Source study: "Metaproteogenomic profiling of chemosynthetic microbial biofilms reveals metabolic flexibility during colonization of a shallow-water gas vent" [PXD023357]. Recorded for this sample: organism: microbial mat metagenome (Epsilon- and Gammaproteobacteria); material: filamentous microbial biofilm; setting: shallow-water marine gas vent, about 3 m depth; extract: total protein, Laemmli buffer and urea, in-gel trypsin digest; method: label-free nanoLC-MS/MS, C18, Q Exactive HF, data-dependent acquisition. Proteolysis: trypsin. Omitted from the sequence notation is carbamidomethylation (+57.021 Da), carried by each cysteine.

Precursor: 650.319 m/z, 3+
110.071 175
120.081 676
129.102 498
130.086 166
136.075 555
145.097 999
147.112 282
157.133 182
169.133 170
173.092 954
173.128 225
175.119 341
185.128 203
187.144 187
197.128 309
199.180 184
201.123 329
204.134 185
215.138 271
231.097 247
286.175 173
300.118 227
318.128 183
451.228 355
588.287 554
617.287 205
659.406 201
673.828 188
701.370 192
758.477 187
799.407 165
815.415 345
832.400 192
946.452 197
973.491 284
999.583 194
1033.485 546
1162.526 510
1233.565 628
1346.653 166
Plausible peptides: not identified